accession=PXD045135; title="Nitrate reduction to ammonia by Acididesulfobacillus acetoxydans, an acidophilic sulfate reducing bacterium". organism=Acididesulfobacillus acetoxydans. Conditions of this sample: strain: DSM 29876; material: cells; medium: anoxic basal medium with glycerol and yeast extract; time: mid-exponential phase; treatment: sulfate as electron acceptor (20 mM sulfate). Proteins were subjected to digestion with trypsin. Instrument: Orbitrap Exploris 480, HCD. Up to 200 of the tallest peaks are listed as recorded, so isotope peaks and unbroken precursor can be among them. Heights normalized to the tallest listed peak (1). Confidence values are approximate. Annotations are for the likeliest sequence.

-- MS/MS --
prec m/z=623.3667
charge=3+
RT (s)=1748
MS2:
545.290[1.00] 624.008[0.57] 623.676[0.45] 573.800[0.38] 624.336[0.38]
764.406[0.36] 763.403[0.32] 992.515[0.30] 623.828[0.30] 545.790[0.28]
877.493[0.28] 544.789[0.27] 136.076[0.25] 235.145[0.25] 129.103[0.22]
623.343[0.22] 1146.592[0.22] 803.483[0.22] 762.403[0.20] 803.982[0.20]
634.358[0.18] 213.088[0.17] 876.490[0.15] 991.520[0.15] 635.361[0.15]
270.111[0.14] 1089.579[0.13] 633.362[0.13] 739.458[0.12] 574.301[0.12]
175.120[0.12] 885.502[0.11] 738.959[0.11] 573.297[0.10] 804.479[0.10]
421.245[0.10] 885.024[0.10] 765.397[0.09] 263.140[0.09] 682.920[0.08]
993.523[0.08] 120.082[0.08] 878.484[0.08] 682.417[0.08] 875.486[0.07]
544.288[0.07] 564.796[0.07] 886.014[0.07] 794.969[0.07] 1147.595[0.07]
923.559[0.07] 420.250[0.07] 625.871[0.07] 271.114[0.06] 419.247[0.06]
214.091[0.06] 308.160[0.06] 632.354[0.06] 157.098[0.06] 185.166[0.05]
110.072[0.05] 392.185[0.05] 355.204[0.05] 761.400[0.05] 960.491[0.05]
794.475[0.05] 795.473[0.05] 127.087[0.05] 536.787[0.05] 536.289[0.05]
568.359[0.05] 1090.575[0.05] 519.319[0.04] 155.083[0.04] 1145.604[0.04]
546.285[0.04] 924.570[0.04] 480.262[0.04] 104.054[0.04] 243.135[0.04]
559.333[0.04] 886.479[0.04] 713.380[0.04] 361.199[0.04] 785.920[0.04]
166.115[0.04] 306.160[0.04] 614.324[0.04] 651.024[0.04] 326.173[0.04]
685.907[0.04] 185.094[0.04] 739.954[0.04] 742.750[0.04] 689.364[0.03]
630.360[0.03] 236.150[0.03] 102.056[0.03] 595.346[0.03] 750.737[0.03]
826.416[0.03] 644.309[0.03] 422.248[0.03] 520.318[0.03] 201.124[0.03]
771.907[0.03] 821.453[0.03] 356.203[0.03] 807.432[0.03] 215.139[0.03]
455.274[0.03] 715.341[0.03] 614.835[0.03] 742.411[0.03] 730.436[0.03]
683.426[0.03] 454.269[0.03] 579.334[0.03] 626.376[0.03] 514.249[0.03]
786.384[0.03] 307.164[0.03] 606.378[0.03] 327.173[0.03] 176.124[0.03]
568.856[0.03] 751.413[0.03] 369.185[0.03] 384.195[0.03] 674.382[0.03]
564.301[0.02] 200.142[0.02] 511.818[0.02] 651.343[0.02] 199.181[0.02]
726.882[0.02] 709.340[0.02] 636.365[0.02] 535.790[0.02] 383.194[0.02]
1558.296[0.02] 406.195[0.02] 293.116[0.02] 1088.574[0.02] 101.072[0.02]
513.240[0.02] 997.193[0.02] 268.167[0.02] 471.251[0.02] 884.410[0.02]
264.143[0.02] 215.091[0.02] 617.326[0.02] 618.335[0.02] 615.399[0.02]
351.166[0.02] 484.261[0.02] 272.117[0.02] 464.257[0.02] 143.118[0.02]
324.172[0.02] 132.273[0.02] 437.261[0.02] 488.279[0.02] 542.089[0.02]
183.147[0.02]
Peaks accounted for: y3 +HAK 355.204, y8 923.559, y9(2+) +V 511.818, y10(2+) +L 568.359, y11(2+) +D 625.871, y12(2+) +L 682.417, y13(2+) +L 738.959, y14(2+) +E 803.483, y15(2+) +Y 885.024, b2 +VY 263.140, b3 +E 392.185, y1-H2O 129.103, y2-H2O 200.142, y2-NH3 201.124, y13-NH3(2+) 730.436, y14-H2O(2+) 794.475, y14-NH3(2+) 794.969, y15-NH3(2+) 876.490, a2 235.145, Imm-E 102.056, Imm-H 110.072, Imm-Y 136.076, a2 M+1 236.150, b2 M+1 264.143, y10(2+) M+1 568.856, y11(2+) M+1 626.376, y12(2+) M+1 682.920, y12(2+) M+2 683.426, y13(2+) M+1 739.458, y13(2+) M+2 739.954, y14-NH3(2+) M+1 795.473, y14(2+) M+1 803.982, y14(2+) M+2 804.479, y8 M+1 924.570
Sequences that fit:
- VYELLDLVGLNRKHAK (very strong, 99%)
Molecular formula: C85H142N24O23
Theoretical neutral mass: 1867.0680 Da
Precursor error: +5.5 ppm
Cleavages seen: 9 of 15
Protein match: ABC transporter (DEACI_2835, A0A8S0WGT0)
Location: 151-166
Species: Acididesulfobacillus acetoxydans
Measured neutral mass: 1867.078 Da